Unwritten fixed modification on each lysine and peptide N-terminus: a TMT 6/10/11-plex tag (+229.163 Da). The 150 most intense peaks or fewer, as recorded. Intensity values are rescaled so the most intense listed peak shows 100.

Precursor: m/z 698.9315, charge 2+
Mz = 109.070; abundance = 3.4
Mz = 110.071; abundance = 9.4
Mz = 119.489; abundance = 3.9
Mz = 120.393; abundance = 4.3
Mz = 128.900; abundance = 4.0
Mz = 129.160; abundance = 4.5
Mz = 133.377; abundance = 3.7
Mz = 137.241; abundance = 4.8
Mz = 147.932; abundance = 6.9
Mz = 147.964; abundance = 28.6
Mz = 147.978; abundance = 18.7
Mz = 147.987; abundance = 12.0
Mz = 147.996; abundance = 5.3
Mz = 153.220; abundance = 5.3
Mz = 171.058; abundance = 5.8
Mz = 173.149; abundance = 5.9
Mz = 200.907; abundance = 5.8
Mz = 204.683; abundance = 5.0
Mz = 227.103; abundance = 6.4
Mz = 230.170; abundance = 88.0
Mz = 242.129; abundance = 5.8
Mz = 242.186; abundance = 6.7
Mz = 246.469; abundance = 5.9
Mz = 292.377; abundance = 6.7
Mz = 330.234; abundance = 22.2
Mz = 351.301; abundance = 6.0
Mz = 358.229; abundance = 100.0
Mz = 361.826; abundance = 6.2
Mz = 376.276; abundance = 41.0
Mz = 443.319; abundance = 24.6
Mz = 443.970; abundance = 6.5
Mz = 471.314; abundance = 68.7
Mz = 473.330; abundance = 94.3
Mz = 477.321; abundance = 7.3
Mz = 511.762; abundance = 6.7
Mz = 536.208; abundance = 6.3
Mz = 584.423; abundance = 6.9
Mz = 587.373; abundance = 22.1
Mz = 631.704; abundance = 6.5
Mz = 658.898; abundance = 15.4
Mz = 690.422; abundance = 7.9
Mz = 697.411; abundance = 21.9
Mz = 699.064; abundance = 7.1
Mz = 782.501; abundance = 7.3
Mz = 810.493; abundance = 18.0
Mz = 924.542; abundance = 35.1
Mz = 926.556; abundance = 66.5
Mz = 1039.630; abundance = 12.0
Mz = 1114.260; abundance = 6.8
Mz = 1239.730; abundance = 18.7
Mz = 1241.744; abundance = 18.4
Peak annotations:
376.28 y1 +K
473.33 y2 +P
587.37 y3 +N
926.56 y6 +PEL
1039.63 y7 +L
358.23 b1 +Q
471.31 b2 +L
810.49 b5 +PEL
924.54 b6 +N
330.23 a1
443.32 a2
782.50 a5
690.42 precursor-NH3²⁺
227.10 internal-PE
230.17 tag ion
Proposed peptide: QLPELNPK, very likely, 95%
Chemical formula: C58[13C]8H111N13[15N]2O17; Calculated monoisotopic mass: 1395.8491 Da; Precursor error: -0.5 ppm; Explained intensity: 67%; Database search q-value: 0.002; Precursor neutral mass: 1395.848 Da; Order not shown by the fragments: P3-L5

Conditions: The sample derives from Canis lupus familiaris. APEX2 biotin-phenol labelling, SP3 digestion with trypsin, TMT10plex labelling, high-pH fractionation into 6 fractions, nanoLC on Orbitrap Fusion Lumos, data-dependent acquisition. Conditions of this sample: strain: MDCK-II. Protein cleavage by trypsin. What were the spectra measured on? Orbitrap Fusion Lumos.